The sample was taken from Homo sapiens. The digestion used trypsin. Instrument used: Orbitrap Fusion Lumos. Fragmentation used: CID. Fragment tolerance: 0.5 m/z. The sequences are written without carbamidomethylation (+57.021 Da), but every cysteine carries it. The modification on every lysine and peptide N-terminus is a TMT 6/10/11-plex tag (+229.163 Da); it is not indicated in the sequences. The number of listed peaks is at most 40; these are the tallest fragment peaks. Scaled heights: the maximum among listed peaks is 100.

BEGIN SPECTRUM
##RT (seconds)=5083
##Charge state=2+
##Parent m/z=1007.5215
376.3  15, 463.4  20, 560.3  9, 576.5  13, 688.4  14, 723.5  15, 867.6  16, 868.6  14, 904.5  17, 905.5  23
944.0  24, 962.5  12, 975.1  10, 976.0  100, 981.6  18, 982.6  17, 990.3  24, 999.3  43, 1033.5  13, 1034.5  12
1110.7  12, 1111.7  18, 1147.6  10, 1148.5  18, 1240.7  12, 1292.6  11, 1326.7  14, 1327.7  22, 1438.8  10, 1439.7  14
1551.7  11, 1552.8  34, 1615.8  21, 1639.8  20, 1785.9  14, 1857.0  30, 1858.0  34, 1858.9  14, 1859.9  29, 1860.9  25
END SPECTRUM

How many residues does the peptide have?
A total of 14 residues.

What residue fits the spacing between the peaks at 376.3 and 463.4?
The gap amounts to 87.1; the matching residue is serine (S) at residue mass 87.0.

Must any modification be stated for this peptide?
Nope.

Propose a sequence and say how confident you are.
GICQSEENGSFLSK
Confidence: high

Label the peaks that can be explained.
y(1) at 376.3, y(2) at 463.4, b(3) at 560.3, y(3) at 576.5, b(4) at 688.4, y(4) at 723.5, y(6) at 867.6, b(6) at 904.5, y(7) at 981.6, b(7) at 1033.5, y(8) at 1110.7, b(8) at 1147.6, y(10) at 1326.7, b(11) at 1438.8, b(12) at 1551.7

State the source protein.
DENN domain-containing protein 10 (DENND10, Q8TCE6), residues 133 to 146 (not unique: other genes encoding it, 1).